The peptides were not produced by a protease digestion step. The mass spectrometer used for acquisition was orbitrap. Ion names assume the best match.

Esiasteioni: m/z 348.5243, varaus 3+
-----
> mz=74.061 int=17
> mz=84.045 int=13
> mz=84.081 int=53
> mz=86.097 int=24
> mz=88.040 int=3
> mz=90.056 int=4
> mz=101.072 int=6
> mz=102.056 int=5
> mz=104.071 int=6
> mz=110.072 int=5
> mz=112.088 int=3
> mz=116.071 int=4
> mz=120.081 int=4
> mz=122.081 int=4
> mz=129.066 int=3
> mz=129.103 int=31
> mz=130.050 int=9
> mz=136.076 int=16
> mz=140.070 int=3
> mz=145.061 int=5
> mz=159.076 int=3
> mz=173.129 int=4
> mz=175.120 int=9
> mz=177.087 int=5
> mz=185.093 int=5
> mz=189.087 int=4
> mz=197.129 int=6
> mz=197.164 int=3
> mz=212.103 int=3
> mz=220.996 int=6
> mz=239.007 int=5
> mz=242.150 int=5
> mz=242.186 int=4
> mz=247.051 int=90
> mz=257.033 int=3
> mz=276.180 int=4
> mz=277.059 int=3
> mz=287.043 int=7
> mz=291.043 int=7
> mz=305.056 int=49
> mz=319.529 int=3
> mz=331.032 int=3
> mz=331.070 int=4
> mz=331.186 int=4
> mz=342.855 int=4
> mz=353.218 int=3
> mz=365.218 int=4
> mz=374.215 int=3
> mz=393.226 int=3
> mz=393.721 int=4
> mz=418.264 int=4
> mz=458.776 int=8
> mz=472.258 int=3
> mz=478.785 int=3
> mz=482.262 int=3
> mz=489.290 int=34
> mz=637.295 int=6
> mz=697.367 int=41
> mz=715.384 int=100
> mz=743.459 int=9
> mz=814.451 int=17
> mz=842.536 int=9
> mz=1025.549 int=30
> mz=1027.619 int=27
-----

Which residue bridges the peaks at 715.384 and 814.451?
Observed difference: 99.067. Matching residue: valine (V). Residue mass: 99.068.

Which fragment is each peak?
175.120 [y1] | 489.290 [y4] | 715.384 [y6] | 814.451 [y7] | 472.258 [y4-NH3] | 697.367 [y6-H2O] | 212.103 [b2-H2O] | 101.072 [a1] | 342.855 [prec-NH3^3] | 74.061 [Imm-T] | 84.045 [Imm-E-H2O] | 102.056 [Imm-E] | 112.088 [Imm-R-NH3]

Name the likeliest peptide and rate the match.
QTVPEARSR (confidence 90%)

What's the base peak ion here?
The signal at m/z 715.384 is annotated y6: the last 6 residues (PEARSR), charge 1+.

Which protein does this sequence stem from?
Transcription factor JunB (JUNB, P17275), residues 244 to 252.